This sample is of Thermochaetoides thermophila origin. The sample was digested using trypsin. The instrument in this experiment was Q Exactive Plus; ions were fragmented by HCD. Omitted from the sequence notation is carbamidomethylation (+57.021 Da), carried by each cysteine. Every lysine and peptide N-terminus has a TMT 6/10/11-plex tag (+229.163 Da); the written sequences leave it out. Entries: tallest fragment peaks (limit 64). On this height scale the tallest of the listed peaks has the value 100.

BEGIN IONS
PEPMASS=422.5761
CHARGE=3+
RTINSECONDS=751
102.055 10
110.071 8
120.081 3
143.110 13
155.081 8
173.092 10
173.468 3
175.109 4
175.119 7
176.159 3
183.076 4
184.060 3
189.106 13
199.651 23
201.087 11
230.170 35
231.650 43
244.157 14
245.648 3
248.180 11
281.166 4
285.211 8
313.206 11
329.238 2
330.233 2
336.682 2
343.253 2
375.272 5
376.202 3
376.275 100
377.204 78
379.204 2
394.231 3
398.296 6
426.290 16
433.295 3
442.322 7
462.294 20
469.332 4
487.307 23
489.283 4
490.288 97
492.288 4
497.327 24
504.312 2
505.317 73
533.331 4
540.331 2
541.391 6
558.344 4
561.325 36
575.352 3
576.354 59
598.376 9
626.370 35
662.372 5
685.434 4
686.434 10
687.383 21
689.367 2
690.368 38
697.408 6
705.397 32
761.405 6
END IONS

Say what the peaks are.
y1 +K 376.275 | y2 +E 505.317 | y3 +A 576.354 | y4 +E 705.397 | b1 +M(ox) 377.204 | b2 +I 490.288 | b3 +A 561.325 | b4 +E 690.368 | b5 +A 761.405 | y2-H2O 487.307 | y2-H2O^2+ 244.157 | y3-H2O 558.344 | y4-H2O 687.383 | b2-CH4SO 426.290 | b3-CH4SO 497.327 | b4-CH4SO 626.370 | b5-CH4SO 697.408 | a2 462.294 | a3 533.331 | a4 662.372 | int(AE-CO) 173.092 | int(AE-H2O) 183.076 | int(AE) 201.087 | immonium E 102.055 | whole tag 230.170

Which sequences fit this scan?
M(ox)IAEAEK
Certainty: secure

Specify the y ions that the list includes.
y1, y2, y3 and y4.

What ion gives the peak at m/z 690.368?
m/z 690.368 is labelled b4, which refers to the first 4 residues (MIAE), charge 1+.

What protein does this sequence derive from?
Endoplasmic reticulum chaperone BiP (CTHT_0044200, G0S916, Chaetomium thermophilum), residues 551 to 557 (other genes whose proteins hold it: 1).